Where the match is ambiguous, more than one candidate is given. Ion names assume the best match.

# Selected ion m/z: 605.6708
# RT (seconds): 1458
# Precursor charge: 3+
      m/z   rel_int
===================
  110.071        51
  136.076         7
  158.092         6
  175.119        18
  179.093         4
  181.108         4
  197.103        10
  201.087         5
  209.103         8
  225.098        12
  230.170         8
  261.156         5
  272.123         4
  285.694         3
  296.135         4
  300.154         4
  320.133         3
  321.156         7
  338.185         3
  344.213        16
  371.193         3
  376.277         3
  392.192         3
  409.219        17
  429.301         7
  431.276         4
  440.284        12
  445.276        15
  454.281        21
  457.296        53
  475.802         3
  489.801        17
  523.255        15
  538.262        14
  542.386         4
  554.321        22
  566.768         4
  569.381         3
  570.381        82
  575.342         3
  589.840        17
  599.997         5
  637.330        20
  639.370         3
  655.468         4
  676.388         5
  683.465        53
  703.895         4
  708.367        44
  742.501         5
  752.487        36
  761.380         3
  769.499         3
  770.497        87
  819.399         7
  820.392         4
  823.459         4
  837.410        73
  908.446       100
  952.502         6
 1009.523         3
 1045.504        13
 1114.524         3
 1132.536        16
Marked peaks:
175.119  y1
338.185  y2
409.219  y3
538.262  y4
637.330  y5
708.367  y6
837.410  y7
908.446  y8
1045.504  y9
523.255  y9++
1132.536  y10
566.768  y10++
344.213  b1
457.296  b2
570.381  b3
683.465  b4
770.497  b5
454.281  b6++
489.801  b7++
554.321  b8++
589.840  b9++
639.370  b10++
703.895  b11++
158.092  y1-NH3
321.156  y2-NH3
392.192  y3-NH3
819.399  y7-H2O
1114.524  y10-H2O
752.487  b5-H2O
445.276  b6-H2O++
429.301  a2
542.386  a3
655.468  a4
742.501  a5
599.997  precursor-NH3+++
181.108  internal HA-CO
197.103  internal SH-CO
201.087  internal AE
209.103  internal HA
225.098  internal SH
272.123  internal AEA
296.135  internal SHA
300.154  internal EAV
371.193  internal AEAV
110.071  H immonium
136.076  Y immonium
230.170  tag ion
Ranked matches: {"[TMT6plex]-NLLISHAEAVEAYR": "99%"}
Molecular formula: C78[13C]4H132N21[15N]O24 | Theoretical neutral mass: 1813.9889 Da | Bond coverage: 13 of 13 | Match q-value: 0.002 | Observed mass: 1813.991 Da | Residues the ladder does not order: none

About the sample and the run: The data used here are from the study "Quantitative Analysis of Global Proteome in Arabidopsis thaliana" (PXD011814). Sample source (organism): Arabidopsis thaliana. Sample details: material: seedling. Protease: trypsin. The instrument in this experiment was Q Exactive; ions were fragmented by HCD.